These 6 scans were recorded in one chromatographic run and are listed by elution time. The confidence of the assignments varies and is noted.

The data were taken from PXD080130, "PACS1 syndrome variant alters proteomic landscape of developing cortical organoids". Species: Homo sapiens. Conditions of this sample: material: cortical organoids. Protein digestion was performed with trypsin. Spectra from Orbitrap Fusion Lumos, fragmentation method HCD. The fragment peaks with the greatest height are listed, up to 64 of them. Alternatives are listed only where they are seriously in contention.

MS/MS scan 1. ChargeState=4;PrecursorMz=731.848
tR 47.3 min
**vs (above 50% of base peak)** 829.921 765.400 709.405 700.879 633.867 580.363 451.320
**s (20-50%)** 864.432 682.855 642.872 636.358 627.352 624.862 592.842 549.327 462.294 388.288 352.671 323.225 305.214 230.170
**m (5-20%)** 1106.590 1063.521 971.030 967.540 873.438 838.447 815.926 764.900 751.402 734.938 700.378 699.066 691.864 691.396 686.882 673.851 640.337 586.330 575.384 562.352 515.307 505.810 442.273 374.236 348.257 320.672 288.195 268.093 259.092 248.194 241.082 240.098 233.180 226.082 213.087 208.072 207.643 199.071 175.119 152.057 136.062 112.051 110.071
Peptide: [+304.2071]-K[+304.2071]ADSSSSEEESSS[+79.9663]SEEEK[+304.2071]
Match probability: 0.35
Runners-up: [+304.2071]-K[+304.2071]ADSSSSEEESSSS[+79.9663]EEEK[+304.2071] (confidence 0.35); [+304.2071]-K[+304.2071]ADSSSSEEESS[+79.9663]SSEEEK[+304.2071] (confidence 0.15); [+304.2071]-K[+304.2071]ADSSSSEEES[+79.9663]SSSEEEK[+304.2071] (confidence 0.10)
Protein match: Nucleolar and coiled-body phosphoprotein 1 (NOLC1, Q14978)
Protein positions: 420-437
Fragment ions for the first candidate: internal-EE-H2O = 241.082 | internal-EE = 259.092 | tag ion = 305.214 | y1 = 451.320 | b3++ = 462.294 | b4++ = 505.810 | b5++ = 549.327 | y2-H2O = 562.352 | y2 = 580.363 | b6++ = 592.842 | b7-H2O++ = 627.352 | b7++ = 636.358 | y3-H2O = 691.396 | b8++ = 700.879 | y3 = 709.405 | b9++ = 765.400 | b10++ = 829.921 | y4 = 838.447 | b11-H2O++ = 864.432 | b11++ = 873.438

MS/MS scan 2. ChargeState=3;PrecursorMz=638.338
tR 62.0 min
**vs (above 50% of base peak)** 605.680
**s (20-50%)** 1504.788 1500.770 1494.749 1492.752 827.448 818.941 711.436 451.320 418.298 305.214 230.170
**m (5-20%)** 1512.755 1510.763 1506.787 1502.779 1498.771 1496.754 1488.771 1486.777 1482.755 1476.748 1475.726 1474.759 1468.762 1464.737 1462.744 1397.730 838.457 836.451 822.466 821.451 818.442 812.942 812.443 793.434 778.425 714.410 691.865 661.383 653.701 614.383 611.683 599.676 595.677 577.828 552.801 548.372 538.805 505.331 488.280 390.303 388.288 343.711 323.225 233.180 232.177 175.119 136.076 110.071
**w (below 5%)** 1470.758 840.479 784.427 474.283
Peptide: [+304.2071]-LSSS[+79.9663]ASREPYK[+304.2071]
Match probability: 0.60
Runners-up: [+304.2071]-LSS[+79.9663]SASREPYK[+304.2071] (confidence 0.35)
Protein match: YTH domain-containing protein 1 (YTHDC1, Q96MU7)
Protein positions: 117-127
Fragment ions for the first candidate: imm Y = 136.076 | tag ion = 305.214 | a1 = 390.303 | b1 = 418.298 | y1 = 451.320 | b7-H3PO4++ = 488.280 | b2 = 505.331 | b8-H3PO4++ = 552.801 | y7++ = 577.828 | precursor-H3PO4+++ = 605.680 | y2 = 614.383 | b4-H3PO4 = 661.383 | y3 = 711.436 | y4-H2O = 822.466 | y4 = 840.479 | y10-H3PO4 = 1397.730

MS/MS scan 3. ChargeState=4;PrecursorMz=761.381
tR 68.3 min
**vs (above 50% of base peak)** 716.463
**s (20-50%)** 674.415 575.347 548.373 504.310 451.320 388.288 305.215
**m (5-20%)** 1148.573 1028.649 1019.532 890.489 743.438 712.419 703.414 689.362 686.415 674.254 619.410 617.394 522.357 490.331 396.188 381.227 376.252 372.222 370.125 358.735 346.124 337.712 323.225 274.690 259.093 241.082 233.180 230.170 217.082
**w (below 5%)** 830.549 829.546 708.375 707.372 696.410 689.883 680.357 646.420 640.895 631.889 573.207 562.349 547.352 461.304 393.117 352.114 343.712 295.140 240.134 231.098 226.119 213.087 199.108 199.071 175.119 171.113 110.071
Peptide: [+304.2071]-AQAVSEEEEEEEGK[+304.2071]SSS[+79.9663]PK[+304.2071]
Match probability: 0.85
Runners-up: [+304.2071]-AQAVSEEEEEEEGK[+304.2071]S[+79.9663]SSPK[+304.2071] (confidence 0.05); [+304.2071]-AQAVSEEEEEEEGK[+304.2071]SS[+79.9663]SPK[+304.2071] (confidence 0.05)
Calculated mass: 3041.4900 Da
Bond coverage: 10 of 18
Protein match: ATP-dependent RNA helicase DDX24 (DDX24, Q9GZR7)
Protein positions: 78-96
Fragment ions for the first candidate: y2++ = 274.690 | tag ion = 305.215 | internal-SEE = 346.124 | b1 = 376.252 | y1 = 451.320 | b2 = 504.310 | a3 = 547.352 | y2 = 548.373 | b3 = 575.347 | y3-H3PO4 = 617.394 | y7-H3PO4++ = 640.895 | a4 = 646.420 | b4 = 674.415 | y7++ = 689.883 | b5-H2O = 743.438 | b6 = 890.489 | b7 = 1019.532 | b8 = 1148.573

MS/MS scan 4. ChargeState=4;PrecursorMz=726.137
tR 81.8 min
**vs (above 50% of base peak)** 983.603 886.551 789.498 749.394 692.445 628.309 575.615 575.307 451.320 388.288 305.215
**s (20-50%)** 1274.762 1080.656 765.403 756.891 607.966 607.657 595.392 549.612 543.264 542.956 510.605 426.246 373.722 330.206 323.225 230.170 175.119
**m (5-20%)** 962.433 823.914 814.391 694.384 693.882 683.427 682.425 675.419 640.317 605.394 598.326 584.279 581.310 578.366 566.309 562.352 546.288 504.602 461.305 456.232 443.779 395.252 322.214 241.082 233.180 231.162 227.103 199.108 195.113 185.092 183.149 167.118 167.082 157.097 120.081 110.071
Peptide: [+304.2071]-RLS[+79.9663]SSESPQRDPPPPPPPPPLLR
Match probability: 0.70
Runners-up: [+304.2071]-RLSSSES[+79.9663]PQRDPPPPPPPPPLLR (confidence 0.10); [+304.2071]-RLSS[+79.9663]SESPQRDPPPPPPPPPLLR (confidence 0.10); [+304.2071]-RLSSS[+79.9663]ESPQRDPPPPPPPPPLLR (confidence 0.05)
Protein match: Testis-specific Y-encoded-like protein 2 (TSPYL2, Q9H2G4)
Protein positions: 14-36
Fragment ions for the first candidate: internal-SP-CO = 157.097 | internal-SP-H2O = 167.082 | internal-PP-CO = 167.118 | y1 = 175.119 | internal-SP = 185.092 | internal-PP = 195.113 | b1++ = 231.162 | tag ion = 305.215 | b3-H3PO4++ = 322.214 | y7++ = 395.252 | y8++ = 443.779 | b11+++ = 543.264 | b12+++ = 575.615 | y5-NH3 = 578.366 | y5 = 595.392 | b13+++ = 607.966 | b14+++ = 640.317 | y6-NH3 = 675.419 | y6 = 692.445 | b11-H3PO4++ = 765.403 | y7 = 789.498 | b11++ = 814.391 | y8 = 886.551 | y9 = 983.603 | y10 = 1080.656 | y12 = 1274.762

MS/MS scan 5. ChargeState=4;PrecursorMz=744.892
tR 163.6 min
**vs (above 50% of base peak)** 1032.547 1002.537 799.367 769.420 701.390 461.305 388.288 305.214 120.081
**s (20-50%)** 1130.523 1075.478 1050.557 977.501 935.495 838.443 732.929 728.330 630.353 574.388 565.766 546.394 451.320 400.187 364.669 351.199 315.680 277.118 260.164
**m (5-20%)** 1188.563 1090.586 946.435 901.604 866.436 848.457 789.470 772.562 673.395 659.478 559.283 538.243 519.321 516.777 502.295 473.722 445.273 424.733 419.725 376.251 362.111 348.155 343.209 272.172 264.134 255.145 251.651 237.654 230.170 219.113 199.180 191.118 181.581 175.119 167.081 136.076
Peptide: [+304.2071]-AS[+79.9663]GQAFELILK[+304.2071]PPS[+79.9663]PISEAPR
Match probability: 0.99
Calculated mass: 2975.5420 Da
Bond coverage: 12 of 20
Protein match: Stathmin-2 (STMN2, Q93045)
Protein positions: 49-69
Fragment ions: imm F = 120.081 | y1 = 175.119 | internal-AF-CO = 191.118 | internal-AF = 219.113 | y2-NH3 = 255.145 | y2 = 272.172 | internal-FE = 277.118 | tag ion = 305.214 | y3 = 343.209 | internal-AFE = 348.155 | internal-PPS[+79.9663] = 362.111 | b1 = 376.251 | y8-H3PO4++ = 419.725 | b2-H3PO4 = 445.273 | b3-H3PO4 = 502.295 | y10-H3PO4++ = 516.777 | internal-LK[+304.2071] = 546.394 | y5 = 559.283 | y10++ = 565.766 | b4-H3PO4 = 630.353 | internal-ILK[+304.2071] = 659.478 | b5-H3PO4 = 701.390 | b4 = 728.330 | y11-H3PO4++ = 732.929 | y7 = 769.420 | internal-LILK[+304.2071] = 772.562 | y12-H3PO4++ = 789.470 | b5 = 799.367 | b6-H3PO4 = 848.457 | y9-H3PO4 = 935.495 | b6 = 946.435 | b7-H3PO4 = 977.501 | y10-H3PO4 = 1032.547 | b7 = 1075.478 | b8-H3PO4 = 1090.586 | y10 = 1130.523 | b8 = 1188.563

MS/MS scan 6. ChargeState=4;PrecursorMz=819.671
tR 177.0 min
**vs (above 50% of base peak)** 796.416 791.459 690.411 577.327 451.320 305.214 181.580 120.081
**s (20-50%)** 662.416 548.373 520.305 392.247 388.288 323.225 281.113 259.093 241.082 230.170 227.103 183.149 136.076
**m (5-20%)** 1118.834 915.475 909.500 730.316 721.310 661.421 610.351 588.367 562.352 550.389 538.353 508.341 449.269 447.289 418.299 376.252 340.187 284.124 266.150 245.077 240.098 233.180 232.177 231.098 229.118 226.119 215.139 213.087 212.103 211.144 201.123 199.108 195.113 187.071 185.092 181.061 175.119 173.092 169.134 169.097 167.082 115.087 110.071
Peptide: [+304.2071]-AAYADLLT[+79.9663]PLISK[+304.2071]LS[+79.9663]PYPSSPM[+15.9949]R
Match probability: 0.35
Runners-up: [+304.2071]-AAYADLLTPLISK[+304.2071]LS[+79.9663]PY[+79.9663]PSSPM[+15.9949]R (confidence 0.10); [+304.2071]-AAYADLLT[+79.9663]PLISK[+304.2071]LSPY[+79.9663]PSSPM[+15.9949]R (confidence 0.05); [+304.2071]-AAYADLLTPLISK[+304.2071]LSPY[+79.9663]PSS[+79.9663]PM[+15.9949]R (confidence 0.05)
Fragment ions for the first candidate: imm Y = 136.076 | y1 = 175.119 | tag ion = 305.214 | b1 = 376.252 | b2 = 447.289 | b3 = 610.351 | b5 = 796.416 | b6 = 909.500